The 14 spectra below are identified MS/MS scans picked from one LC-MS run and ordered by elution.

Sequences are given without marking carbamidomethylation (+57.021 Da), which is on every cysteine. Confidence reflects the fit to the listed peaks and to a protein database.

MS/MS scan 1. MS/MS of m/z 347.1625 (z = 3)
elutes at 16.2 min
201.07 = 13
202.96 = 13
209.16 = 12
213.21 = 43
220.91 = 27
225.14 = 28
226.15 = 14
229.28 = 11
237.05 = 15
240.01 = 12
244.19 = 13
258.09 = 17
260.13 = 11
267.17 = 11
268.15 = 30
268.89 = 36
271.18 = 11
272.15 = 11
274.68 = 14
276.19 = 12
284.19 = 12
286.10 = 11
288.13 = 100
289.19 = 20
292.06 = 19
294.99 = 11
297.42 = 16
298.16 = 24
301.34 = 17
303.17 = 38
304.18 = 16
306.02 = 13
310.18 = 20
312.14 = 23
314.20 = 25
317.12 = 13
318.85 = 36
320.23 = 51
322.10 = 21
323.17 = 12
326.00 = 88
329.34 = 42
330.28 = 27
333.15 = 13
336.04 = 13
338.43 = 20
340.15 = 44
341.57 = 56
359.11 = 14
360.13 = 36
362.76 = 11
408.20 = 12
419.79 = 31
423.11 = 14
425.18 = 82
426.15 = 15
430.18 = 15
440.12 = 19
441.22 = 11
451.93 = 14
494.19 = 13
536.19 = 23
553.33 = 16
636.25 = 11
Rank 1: HSDM(ox)QHIR
Match probability: 99%
Competing matches: none found
Mods: oxidation on M4 | Monoisotopic mass: 1038.4665 Da | Order not shown by the fragments: I7-R8
Annotated peaks: {"y2+": 288.13, "y3+": 425.18, "b3+": 340.15, "y3++": 213.21, "b2+": 225.14, "a3+": 312.14, "y4+": 553.33, "y3+ isotope": 426.15, "y7++": 451.93, "b4++": 244.19, "y6++ or y3-NH3+": 408.20}

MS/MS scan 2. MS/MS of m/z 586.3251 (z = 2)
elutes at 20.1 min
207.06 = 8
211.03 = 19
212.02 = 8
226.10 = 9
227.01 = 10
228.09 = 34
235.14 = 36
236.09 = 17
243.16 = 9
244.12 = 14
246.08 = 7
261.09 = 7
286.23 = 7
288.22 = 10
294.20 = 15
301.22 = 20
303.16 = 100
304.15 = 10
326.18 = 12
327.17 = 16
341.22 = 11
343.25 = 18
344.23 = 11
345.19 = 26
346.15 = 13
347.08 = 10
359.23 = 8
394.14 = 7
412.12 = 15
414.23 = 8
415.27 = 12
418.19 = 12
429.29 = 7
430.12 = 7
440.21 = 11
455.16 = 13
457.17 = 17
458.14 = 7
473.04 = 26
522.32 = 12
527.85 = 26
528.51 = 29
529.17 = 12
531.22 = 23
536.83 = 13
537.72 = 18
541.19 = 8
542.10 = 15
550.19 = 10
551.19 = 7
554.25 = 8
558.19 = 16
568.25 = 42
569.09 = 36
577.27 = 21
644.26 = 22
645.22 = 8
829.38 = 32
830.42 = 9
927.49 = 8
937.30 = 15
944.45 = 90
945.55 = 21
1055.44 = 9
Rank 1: VQDGQIIDKR
Match probability: 99%
Competing matches: none found
Mods: none | Monoisotopic mass: 1170.6357 Da | Order not shown by the fragments: G4-Q5, K9-R10
Annotated peaks: {"y2+": 303.16, "y8+": 944.45, "b2+": 228.09, "y7+": 829.38, "y4+": 531.22, "y5+": 644.26, "y8+ isotope": 945.55, "p-H2O++": 577.27, "b2-NH3+": 211.03, "y9++": 536.83, "y3+": 418.19, "y7++": 415.27, "y7+ isotope": 830.42, "y8-NH3+": 927.49, "y5+ isotope": 645.22, "y2-NH3+": 286.23}

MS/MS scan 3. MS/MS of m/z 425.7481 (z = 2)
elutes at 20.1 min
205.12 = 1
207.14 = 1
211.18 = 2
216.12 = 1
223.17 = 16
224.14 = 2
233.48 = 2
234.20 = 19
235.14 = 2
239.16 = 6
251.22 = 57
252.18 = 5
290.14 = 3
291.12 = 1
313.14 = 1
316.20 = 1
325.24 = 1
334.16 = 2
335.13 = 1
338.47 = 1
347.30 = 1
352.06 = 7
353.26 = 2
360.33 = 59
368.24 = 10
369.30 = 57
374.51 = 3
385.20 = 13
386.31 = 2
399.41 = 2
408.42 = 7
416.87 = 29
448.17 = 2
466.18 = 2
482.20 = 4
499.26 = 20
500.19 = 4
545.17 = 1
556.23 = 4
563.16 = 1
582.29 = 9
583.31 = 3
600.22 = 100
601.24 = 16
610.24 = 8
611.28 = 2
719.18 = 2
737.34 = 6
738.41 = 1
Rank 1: LHTNPLR
Match probability: 99%
Competing matches: none found
Mods: none | Monoisotopic mass: 849.4821 Da | Order not shown by the fragments: P5-R7
Annotated peaks: {"y5+": 600.22, "y6-H2O++": 360.33, "b2+": 251.22, "y6++": 369.30, "p-H2O++": 416.87, "y4+": 499.26, "a2+": 223.17, "y5+ isotope": 601.24, "y3+": 385.20, "y3-NH3+": 368.24, "y5-H2O+": 582.29, "b3+": 352.06, "y6+": 737.34, "y4-NH3+": 482.20, "y4+ isotope": 500.19, "y3+ isotope": 386.31, "b3-H2O+": 334.16, "b3+ isotope": 353.26, "y6+ isotope": 738.41}

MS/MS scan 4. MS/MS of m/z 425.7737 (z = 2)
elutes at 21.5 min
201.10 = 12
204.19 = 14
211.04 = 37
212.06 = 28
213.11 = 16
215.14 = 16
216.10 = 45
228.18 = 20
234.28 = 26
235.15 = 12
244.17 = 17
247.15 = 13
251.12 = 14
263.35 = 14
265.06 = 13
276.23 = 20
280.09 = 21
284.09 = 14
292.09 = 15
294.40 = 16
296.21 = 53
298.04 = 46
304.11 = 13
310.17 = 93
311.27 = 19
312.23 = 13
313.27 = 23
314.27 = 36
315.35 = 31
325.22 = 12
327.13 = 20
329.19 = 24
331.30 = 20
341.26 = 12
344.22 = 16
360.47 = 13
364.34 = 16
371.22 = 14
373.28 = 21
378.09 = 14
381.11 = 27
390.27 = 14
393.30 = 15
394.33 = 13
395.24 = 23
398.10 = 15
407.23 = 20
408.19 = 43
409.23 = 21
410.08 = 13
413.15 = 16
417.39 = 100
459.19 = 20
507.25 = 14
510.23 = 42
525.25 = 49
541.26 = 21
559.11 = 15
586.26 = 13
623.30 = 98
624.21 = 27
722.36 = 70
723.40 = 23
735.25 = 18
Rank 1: KVITVYK
Match probability: 99%
Competing matches: none found
Mods: none | Monoisotopic mass: 849.5324 Da | Order not shown by the fragments: T4-V5, Y6-K7
Annotated peaks: {"y5+": 623.30, "y2+": 310.17, "y6+": 722.36, "y4+": 510.23, "b2-NH3+": 211.04, "y5+ isotope": 624.21, "a3+": 313.27, "y6+ isotope": 723.40, "b5+": 541.26, "b2+": 228.18, "y2-H2O+": 292.09, "b3+": 341.26}

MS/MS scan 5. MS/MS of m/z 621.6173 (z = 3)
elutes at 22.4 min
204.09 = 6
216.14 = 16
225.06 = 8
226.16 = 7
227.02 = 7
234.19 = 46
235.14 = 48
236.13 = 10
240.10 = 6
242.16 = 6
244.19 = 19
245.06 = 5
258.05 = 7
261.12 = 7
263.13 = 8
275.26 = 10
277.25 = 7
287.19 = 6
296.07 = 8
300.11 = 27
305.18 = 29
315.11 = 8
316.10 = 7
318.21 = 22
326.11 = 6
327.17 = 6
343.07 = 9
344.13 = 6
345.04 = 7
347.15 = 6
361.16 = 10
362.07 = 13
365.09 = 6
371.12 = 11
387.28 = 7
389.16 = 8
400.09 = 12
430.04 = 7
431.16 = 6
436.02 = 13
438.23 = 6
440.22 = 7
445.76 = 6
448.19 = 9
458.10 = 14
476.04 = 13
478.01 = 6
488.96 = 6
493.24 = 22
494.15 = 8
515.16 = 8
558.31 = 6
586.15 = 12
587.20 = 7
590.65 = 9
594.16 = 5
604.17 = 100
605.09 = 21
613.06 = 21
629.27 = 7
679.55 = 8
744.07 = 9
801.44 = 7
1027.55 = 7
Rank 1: YVNEAMQGQHDDITNK
Match probability: 90%
Competing matches: none found
Mods: none | Monoisotopic mass: 1861.8265 Da | Order not shown by the fragments: Y1-V2, A5-Q7, G8-I13, N15-K16
Annotated peaks: {"a2+": 235.14, "y2-NH3+": 244.19, "y3+": 362.07, "y13++": 744.07, "y12++": 679.55, "b2+": 263.13, "y2+": 261.12, "y9+": 1027.55}

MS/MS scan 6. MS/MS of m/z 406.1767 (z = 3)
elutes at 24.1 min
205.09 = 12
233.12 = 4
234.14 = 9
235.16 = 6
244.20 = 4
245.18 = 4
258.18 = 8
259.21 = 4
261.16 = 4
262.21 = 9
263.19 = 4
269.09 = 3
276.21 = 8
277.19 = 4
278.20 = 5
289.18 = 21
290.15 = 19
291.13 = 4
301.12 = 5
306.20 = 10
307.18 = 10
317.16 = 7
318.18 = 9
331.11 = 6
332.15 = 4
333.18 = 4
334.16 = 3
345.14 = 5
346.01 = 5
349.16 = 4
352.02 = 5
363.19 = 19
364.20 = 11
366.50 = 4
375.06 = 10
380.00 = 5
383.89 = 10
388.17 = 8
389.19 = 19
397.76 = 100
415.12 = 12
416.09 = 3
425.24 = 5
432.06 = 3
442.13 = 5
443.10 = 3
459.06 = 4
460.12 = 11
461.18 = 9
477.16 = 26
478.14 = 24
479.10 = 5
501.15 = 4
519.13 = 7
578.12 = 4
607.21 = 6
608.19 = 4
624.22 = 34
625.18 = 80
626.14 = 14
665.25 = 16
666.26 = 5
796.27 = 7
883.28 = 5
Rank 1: TMTSMSYHMK
Match probability: 99%
Competing matches: none found
Mods: none | Monoisotopic mass: 1215.5086 Da | Order not shown by the fragments: T1-M2, S6-Y7, M9-K10
Annotated peaks: {"y5+": 665.25, "a2+": 205.09, "y3+": 415.12, "a3+": 306.20, "y6+": 796.27, "y2+": 278.20, "y7+": 883.28, "y5+ isotope": 666.26, "b2+": 233.12, "y3+ isotope": 416.09}

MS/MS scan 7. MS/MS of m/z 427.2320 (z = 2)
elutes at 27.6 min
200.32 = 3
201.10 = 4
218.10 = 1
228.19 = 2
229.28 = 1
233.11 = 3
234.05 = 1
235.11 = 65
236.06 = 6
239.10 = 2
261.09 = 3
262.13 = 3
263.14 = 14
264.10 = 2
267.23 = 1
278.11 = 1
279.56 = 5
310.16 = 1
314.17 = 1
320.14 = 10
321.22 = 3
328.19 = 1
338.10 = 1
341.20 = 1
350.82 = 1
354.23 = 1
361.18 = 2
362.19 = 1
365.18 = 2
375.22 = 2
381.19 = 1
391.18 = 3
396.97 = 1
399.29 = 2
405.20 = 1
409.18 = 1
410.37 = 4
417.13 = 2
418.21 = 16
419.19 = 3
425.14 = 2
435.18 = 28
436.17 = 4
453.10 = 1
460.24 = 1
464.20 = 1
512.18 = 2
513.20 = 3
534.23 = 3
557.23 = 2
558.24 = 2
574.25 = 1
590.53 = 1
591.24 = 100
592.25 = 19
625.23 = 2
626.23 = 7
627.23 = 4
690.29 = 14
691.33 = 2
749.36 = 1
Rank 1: YVGVPYR
Match probability: 99%
Competing matches: none found
Mods: none | Monoisotopic mass: 852.4494 Da | Order not shown by the fragments: P5-R7
Annotated peaks: {"y5+": 591.24, "a2+": 235.11, "y3+": 435.18, "y5+ isotope": 592.25, "y6+": 690.29, "b2+": 263.14, "b3+": 320.14, "y3+ isotope": 436.17, "y4+": 534.23, "a4+": 391.18, "y6+ isotope": 691.33}

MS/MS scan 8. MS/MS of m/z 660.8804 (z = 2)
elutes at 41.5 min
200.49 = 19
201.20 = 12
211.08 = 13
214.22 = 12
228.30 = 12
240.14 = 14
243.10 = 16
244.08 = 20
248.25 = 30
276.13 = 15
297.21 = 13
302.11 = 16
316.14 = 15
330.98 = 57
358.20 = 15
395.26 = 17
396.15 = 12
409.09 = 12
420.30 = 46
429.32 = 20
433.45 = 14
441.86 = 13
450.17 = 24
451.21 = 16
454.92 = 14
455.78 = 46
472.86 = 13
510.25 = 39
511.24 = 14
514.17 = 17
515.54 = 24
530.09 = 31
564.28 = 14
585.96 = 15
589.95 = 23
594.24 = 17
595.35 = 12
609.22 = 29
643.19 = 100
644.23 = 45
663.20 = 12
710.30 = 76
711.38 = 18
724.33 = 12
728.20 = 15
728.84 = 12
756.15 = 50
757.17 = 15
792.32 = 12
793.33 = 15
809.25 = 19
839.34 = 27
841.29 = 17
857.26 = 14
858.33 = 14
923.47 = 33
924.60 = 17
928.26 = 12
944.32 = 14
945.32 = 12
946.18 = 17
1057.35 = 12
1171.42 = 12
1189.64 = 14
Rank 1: NIQQITLTVYK
Match probability: 90%
Competing matches: none found
Mods: none | Monoisotopic mass: 1319.7449 Da | Order not shown by the fragments: N1-I2, Q3-I5, T6-L7, V9-K11
Annotated peaks: {"y4+": 510.25, "y10-NH3+": 1189.64, "y4+ isotope": 511.24, "b2-NH3+": 211.08, "y6+": 724.33, "y3+": 409.09, "b2+": 228.30}

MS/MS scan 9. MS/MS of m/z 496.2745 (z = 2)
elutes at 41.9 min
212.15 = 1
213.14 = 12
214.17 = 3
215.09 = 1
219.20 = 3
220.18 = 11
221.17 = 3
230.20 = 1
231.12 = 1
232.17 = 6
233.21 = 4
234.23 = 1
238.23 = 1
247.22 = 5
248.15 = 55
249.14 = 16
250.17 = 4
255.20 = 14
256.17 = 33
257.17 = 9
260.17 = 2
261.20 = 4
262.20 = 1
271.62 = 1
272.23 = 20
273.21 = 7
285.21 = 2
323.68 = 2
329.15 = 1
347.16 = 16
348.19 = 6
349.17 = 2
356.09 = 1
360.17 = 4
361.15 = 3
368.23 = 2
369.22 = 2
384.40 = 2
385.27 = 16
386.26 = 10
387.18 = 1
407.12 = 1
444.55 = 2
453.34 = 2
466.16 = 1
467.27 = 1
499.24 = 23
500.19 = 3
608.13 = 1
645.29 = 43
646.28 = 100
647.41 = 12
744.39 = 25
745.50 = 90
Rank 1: SCVFIIPR
Match probability: 98%
Competing matches: none found
Mods: only the fixed ones | Monoisotopic mass: 990.5321 Da | Order not shown by the fragments: S1-C2, F4-I5, P7-R8
Annotated peaks: {"b2+": 248.15, "y5+": 645.29, "y6+": 744.39, "y2+": 272.23, "y3+": 385.27, "b3+": 347.16, "y2-NH3+": 255.20, "a2+": 220.18, "y3-NH3+": 368.23}

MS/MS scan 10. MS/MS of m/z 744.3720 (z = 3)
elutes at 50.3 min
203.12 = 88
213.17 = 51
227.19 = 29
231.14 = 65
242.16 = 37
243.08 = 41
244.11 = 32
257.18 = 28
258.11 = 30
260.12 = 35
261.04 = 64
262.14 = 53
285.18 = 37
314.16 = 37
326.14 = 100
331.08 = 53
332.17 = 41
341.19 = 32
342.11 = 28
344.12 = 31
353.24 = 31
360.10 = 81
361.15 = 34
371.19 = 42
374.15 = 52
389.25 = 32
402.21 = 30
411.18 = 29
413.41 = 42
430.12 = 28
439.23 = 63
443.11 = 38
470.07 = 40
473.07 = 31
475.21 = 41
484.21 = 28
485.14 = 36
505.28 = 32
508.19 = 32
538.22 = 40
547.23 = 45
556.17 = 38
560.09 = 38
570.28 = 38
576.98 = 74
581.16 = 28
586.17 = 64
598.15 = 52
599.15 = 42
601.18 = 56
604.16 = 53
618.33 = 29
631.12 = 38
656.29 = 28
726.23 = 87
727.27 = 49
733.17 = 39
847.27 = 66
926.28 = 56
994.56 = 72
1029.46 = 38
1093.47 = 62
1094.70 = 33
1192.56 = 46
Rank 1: VMELQPDLIVVM(ox)NEENVDK
Match probability: 99%
Competing matches: none found
Mods: oxidation on M12 | Monoisotopic mass: 2230.0861 Da | Order not shown by the fragments: V1-M2, P6-I9, N16-K19
Annotated peaks: {"a2+": 203.12, "b3+": 360.10, "y8+": 994.56, "y7+": 847.27, "b2+": 231.14, "y9+": 1093.47, "b5+": 601.18, "y5+": 604.16, "y10+": 1192.56, "y9++": 547.23, "y4+": 475.21, "y6+": 733.17, "b10++": 570.28, "b4+": 473.07}

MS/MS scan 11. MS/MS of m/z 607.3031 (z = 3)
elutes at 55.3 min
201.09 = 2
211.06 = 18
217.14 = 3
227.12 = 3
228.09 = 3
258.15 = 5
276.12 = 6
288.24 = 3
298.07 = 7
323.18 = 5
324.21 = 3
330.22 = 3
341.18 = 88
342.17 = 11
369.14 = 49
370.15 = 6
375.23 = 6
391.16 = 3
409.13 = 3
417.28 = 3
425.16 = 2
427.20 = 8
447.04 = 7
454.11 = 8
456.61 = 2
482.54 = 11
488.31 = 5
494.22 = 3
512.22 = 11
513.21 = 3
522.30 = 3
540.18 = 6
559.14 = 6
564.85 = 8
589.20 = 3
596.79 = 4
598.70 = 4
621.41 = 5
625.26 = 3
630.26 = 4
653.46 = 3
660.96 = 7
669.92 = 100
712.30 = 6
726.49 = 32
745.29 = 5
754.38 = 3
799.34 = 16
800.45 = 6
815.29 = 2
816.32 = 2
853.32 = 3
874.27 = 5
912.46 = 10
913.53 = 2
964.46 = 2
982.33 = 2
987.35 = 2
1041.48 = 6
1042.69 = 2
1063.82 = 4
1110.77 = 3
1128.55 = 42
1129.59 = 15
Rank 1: FNEPMLTIEDAAAEIR
Match probability: 90%
Competing matches: none found
Mods: none | Monoisotopic mass: 1818.8822 Da | Order not shown by the fragments: F1-E3, P4-T7, I8-E9, I15-R16
Annotated peaks: {"y7+": 745.29, "y6+": 630.26, "y9++": 494.22, "y2+": 288.24, "y3+": 417.28, "b3+": 391.16}

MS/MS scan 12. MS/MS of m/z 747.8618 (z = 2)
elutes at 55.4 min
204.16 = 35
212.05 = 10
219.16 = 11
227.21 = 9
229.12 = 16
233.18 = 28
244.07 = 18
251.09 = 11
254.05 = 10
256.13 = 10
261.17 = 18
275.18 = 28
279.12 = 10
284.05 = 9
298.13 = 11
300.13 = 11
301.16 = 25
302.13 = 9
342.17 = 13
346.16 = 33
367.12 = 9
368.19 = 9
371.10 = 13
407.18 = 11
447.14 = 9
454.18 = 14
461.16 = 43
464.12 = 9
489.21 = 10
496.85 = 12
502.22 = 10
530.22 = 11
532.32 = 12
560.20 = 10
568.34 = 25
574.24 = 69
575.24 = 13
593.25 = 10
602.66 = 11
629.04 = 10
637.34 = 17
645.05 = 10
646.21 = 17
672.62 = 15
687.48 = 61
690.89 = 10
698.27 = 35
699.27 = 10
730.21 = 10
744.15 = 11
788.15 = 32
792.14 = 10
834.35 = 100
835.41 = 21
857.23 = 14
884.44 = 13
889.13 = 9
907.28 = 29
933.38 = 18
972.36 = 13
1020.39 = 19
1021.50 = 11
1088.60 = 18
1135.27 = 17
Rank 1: NPADEFVEEFIGK
Match probability: 90%
Competing matches: none found
Mods: none | Monoisotopic mass: 1493.7038 Da | Order not shown by the fragments: A3-E8, F10-I11, G12-K13
Annotated peaks: {"y2+": 204.16, "b8-H2O+": 884.44, "y3-NH3+": 300.13, "y12++": 690.89, "y5+": 593.25, "b2+": 212.05, "y4+": 464.12}

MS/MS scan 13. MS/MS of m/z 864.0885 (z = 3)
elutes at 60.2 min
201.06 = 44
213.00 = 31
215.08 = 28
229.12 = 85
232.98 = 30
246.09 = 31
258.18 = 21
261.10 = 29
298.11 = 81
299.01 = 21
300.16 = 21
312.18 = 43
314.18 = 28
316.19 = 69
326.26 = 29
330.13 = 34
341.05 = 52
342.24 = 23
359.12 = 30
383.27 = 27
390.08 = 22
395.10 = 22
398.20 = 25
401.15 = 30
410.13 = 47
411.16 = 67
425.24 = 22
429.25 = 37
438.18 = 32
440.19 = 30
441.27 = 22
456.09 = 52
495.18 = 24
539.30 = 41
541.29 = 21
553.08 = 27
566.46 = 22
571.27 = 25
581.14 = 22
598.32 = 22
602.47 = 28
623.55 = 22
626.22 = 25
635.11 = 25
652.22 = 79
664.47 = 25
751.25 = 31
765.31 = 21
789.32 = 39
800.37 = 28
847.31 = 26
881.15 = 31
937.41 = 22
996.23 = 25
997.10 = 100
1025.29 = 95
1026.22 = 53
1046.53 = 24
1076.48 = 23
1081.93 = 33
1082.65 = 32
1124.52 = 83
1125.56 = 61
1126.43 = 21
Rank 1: VESILGPGADDIWISTFHSMCVR
Match probability: 90%
Competing matches: none found
Mods: only the fixed ones | Monoisotopic mass: 2589.2356 Da | Order not shown by the fragments: V1-E2, G6-I14, S15-F17, S19-R23
Annotated peaks: {"y18++": 1025.29, "b2+": 229.12, "y9+": 1124.52, "b3-H2O+": 298.11, "y5+": 652.22, "b3+": 316.19, "y9+ isotope": 1125.56, "a2+": 201.06, "y6+": 789.32, "b4+": 429.25, "y19++": 1081.93}

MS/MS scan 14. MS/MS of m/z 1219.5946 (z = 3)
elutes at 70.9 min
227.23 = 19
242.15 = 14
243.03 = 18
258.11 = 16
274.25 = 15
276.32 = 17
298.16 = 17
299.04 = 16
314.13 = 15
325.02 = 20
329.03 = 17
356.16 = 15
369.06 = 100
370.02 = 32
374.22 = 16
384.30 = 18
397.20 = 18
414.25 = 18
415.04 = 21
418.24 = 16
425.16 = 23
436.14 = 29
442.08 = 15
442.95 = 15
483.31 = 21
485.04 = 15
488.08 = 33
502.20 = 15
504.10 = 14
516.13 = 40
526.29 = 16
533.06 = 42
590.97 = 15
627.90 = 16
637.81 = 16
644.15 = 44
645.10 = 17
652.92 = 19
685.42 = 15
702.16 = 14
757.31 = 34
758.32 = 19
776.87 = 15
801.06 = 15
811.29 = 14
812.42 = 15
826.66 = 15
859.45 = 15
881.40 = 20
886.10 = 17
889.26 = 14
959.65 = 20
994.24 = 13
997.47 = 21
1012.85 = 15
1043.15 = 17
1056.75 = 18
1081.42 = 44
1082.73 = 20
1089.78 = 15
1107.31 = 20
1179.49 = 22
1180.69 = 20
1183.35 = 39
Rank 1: EPCFQLEAGFIAEQIQLMNDQIAESYEQVKK
Match probability: 90%
Competing matches: none found
Mods: only the fixed ones | Monoisotopic mass: 3655.7538 Da | Order not shown by the fragments: E1-P2, C3-F10, A12-I22, A23-E24, S25-E27, V29-K31
Annotated peaks: {"b3-H2O+": 369.06, "y9+": 1081.42, "b5-H2O+": 644.15, "b4-H2O+": 516.13, "y20++": 1183.35, "b6-H2O+": 757.31, "b3-H2O+ isotope": 370.02, "b10+": 1179.49, "b10+ isotope": 1180.69, "y7+": 881.40, "b2+": 227.23, "b6-H2O+ isotope": 758.32, "b5-H2O+ isotope": 645.10, "y2-NH3+": 258.11, "y3+": 374.22, "y3-H2O+": 356.16, "y4+": 502.20}

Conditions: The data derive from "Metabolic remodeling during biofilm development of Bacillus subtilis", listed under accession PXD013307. The sample derives from Bacillus subtilis subsp. subtilis NCIB 3610 = ATCC 6051 = DSM 10. Recorded for this sample: strain: NCIB 3610; material: pellicle biofilm cells; time: 28 h. Protease: trypsin. Fragmentation was carried out by HCD. Fragment tolerance: 0.5 m/z.